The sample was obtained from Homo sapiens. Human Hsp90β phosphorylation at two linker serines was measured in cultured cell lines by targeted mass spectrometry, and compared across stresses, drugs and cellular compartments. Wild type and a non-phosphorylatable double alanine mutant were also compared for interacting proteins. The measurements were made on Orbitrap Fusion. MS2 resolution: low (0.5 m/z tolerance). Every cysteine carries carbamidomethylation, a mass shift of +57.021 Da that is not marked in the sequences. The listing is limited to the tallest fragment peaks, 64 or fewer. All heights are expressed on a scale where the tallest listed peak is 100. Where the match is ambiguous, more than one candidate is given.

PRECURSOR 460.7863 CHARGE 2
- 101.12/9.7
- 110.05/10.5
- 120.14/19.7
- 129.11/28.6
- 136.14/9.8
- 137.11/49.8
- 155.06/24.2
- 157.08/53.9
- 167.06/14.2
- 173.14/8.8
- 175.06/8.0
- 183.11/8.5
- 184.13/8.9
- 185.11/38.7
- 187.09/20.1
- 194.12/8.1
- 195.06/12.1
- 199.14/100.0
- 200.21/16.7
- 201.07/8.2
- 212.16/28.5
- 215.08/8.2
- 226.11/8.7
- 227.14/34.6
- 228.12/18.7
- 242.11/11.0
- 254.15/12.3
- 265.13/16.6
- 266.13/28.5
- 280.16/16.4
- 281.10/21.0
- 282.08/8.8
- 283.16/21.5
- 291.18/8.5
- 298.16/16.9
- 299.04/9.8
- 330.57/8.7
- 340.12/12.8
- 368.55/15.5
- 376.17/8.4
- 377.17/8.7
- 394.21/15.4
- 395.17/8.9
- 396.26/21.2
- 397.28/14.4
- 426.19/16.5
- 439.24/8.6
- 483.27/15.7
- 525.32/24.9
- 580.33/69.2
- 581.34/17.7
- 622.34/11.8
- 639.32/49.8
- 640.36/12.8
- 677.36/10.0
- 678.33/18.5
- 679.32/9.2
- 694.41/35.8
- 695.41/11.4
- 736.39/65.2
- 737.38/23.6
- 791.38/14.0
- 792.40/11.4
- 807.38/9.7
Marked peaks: 155.06 = y1 +K[Label:13C(6)15N(2)], 283.16 = y2 +Q, 396.26 = y3 +L, 483.27 = y4 +S, 242.11 = y4++, 580.33 = y5 +P, 694.41 = y6 +N, 807.38 = y7 +L, 227.14 = b2 +LL, 525.32 = b5 +NPS, 137.11 = y1-H2O, 265.13 = y2-H2O, 266.13 = y2-NH3, 677.36 = y6-NH3, 199.14 = a2, 581.34 = y5 isotope, 695.41 = y6 isotope
Peptide: LLNPSLQK[Label:13C(6)15N(2)] [high, 99%]
Calculated mass: 919.5582 Da; Precursor error: -0.2 ppm; Bonds covered: 7 of 7; Source protein: Exportin-5 (XPO5, Q9HAV4)